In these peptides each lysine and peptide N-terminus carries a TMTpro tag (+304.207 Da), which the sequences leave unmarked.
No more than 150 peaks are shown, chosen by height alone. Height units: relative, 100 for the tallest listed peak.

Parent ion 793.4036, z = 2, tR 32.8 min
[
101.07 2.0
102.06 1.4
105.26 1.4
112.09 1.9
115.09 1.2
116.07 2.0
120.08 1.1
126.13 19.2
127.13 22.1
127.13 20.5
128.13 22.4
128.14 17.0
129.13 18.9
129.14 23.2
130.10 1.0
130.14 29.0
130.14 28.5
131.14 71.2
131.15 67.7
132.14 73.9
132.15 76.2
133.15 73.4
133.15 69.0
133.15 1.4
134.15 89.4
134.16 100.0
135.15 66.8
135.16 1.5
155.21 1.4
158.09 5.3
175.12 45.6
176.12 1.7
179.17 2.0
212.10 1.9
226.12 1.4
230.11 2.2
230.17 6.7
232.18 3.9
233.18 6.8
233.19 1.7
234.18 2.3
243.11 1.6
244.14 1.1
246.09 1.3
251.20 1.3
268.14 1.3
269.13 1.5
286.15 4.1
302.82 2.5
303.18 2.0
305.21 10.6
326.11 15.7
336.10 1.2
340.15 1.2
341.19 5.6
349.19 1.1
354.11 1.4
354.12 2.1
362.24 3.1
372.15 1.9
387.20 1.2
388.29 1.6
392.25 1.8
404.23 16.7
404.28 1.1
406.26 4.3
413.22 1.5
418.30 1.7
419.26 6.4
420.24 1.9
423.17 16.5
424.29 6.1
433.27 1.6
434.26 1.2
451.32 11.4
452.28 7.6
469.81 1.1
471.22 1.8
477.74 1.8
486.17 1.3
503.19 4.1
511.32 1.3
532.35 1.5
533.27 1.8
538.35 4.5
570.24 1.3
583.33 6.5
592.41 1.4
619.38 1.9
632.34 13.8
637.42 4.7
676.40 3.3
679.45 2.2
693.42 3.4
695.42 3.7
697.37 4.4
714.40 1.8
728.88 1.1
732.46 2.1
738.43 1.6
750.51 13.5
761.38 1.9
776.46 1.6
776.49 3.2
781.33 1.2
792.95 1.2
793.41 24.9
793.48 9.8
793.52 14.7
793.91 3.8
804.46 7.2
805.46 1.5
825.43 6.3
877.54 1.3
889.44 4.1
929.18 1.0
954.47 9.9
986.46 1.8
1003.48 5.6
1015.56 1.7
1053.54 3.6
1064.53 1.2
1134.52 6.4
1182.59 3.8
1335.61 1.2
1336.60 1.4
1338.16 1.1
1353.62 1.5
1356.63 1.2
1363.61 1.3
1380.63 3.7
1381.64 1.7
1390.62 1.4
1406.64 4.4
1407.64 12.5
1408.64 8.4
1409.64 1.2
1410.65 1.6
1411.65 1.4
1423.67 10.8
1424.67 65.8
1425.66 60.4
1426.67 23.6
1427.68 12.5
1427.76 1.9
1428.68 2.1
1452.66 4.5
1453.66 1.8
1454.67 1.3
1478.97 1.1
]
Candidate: FMNQEVETQR
Estimated confidence: near certain
Could also be: none close
PTMs: only the fixed ones
Molecular formula: C61[13C]7H109N17[15N]2O22S
Calculated mass: 1584.7891 Da
Error: +2.2 ppm
Order not fixed by the main ion series: none
Assignments:
101.07  Q immonium
102.06  E immonium
112.09  R-NH3 immonium
120.08  F immonium
126.13  tag reporter
127.13  tag reporter
127.13  tag reporter
128.13  tag reporter
128.14  tag reporter
129.13  tag reporter
129.14  tag reporter
130.14  tag reporter
130.14  tag reporter
131.14  tag reporter
131.15  tag reporter
132.14  tag reporter
132.15  tag reporter
133.15  tag reporter
133.15  tag reporter
133.15  tag reporter
134.15  tag reporter
134.16  tag reporter
135.15  tag reporter
135.16  tag reporter
158.09  y1-NH3
175.12  y1
176.12  y1 13C
286.15  y2-NH3
303.18  y2
305.21  intact tag
372.15  int(NQE)
387.20  y3-NH3
404.23  y3
424.29  a1
452.28  b1
471.22  int(NQEV)
503.19  int(MNQE)
533.27  y4
583.33  b2
632.34  y5
697.37  b3
761.38  y6
793.41  precursor²⁺
793.91  precursor²⁺ 13C
825.43  b4
889.44  y7
954.47  b5
986.46  y8-NH3
1003.48  y8
1053.54  b6
1134.52  y9
1182.59  b7

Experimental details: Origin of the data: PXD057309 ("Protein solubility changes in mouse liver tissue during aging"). The biological source of the sample is Mus musculus. Digestion of the proteins employed trypsin. Spectra were acquired by HCD fragmentation; the instrument was Orbitrap Exploris 480.